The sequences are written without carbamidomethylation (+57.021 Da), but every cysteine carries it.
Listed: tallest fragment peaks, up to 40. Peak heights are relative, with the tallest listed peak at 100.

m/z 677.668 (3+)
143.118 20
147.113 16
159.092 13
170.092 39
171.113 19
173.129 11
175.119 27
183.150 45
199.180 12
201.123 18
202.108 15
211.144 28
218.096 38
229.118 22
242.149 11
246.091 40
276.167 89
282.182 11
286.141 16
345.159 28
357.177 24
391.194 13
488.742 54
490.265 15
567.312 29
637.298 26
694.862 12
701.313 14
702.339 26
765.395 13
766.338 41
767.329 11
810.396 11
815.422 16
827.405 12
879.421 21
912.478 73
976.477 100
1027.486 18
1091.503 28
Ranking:
#1 NMVGSPIAGLDPLEM(ox)VDTR (very high, 99%)
PTMs: oxidation on M15; Monoisotopic mass: 2029.9813 Da; Intensity explained: 84%; Bonds covered: 13 of 18; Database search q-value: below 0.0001; Protein match: Ferredoxin--nitrite reductase, chloroplastic (Esi_0003_0129, D7FVZ4); Residues whose order the peaks leave open: N1-M2, S5-G9
Assigned peaks:
ion	m/z
y1	175.119
y2	276.167
y3	391.194
y4	490.265
y5	637.298
y6	766.338
y7	879.421
y8	976.477
y8++	488.742
y9	1091.503
y15++	815.422
b2	246.091
b3	345.159
b9	827.405
y6-CH4SO	702.339
y8-CH4SO	912.478
a2	218.096
GL-CO internal	143.118
GL internal	171.113
PI-CO internal	183.150
LD-CO internal	201.123
PI internal	211.144
LD internal	229.118
IAG internal	242.149
PIA internal	282.182
GLD internal	286.141
AGLD internal	357.177
PIAGLD internal	567.312
PLEM(ox)VD internal	701.313

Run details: Source species: Ectocarpus siliculosus. The sample: strain: Ec32; material: histones from isolated nuclei; extract: acid-extracted histones, SDS-PAGE gel band, protease digest. The proteins had been digested by trypsin. The instrument was Q Exactive HF-X, and the fragmentation method was HCD.